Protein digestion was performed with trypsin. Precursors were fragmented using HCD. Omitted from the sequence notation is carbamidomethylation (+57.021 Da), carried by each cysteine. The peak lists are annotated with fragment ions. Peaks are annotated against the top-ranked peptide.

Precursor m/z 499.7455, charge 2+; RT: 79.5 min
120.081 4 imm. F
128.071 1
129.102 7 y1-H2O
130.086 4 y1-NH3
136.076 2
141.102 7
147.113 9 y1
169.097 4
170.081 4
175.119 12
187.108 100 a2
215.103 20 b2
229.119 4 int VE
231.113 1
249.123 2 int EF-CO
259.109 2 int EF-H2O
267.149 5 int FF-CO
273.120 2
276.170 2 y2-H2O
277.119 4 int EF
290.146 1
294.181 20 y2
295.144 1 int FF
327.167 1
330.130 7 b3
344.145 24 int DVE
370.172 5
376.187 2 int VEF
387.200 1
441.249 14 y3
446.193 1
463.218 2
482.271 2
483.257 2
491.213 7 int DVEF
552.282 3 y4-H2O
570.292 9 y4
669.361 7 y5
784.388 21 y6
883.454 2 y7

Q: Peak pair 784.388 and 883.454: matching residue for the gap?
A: The separation is 99.066, consistent with valine (V) at residue mass 99.068.

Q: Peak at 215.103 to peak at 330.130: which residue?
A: The observed gap, 115.027, agrees with the residue mass of aspartate (D), 115.027.

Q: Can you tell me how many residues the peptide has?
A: A total of 8 residues.

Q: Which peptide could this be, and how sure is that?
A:
1) N[Deamidated]VDVEFFK - near certain, 99%

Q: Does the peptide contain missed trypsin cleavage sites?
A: No missed sites.

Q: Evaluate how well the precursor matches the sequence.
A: Calculation gives m/z 499.7451, hence an error of +0.8 ppm.

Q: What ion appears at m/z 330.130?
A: Ion: b3. m/z: 330.130. Corresponds to the first 3 residues (NVD), charge 1+.